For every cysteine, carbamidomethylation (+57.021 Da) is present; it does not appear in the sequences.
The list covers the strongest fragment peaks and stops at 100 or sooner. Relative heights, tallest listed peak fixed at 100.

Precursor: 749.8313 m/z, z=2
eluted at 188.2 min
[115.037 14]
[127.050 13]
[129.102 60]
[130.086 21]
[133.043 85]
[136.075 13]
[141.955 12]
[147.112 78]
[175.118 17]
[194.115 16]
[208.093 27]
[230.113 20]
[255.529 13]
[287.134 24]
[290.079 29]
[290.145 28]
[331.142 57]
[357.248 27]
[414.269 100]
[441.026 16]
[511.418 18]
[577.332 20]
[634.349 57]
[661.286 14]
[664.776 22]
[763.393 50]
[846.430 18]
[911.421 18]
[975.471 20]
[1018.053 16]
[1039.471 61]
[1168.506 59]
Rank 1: LGCEEM[Oxidation]EGYGPLK, probability 99%
Modified residues: oxidation on M6
Theoretical neutral mass: 1497.6480 Da
Intensity explained: 74%
Measured neutral mass: 1497.648 Da
Order not fixed by the main ion series: L1-G2, E5-M6, P11-L12
Peak identities:
- 129.102: y1-18
- 130.086: y1-17
- 133.043: immonium C(cam)
- 136.075: immonium Y
- 147.112: y1
- 290.079: int. CE
- 331.142: b3
- 357.248: y3
- 414.269: y4
- 577.332: y5
- 634.349: y6
- 664.776: y11^2+
- 763.393: y7
- 846.430: y8-64
- 975.471: y9-64
- 1039.471: y9
- 1168.506: y10

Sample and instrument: Sampled organism(s): Homo sapiens. Sample details: extract: multidrug inhibitor bead kinase enrichment; method: 2 m monolithic silica-C18 column, Q Exactive. Cleaved with trypsin. Method used for fragmentation: HCD.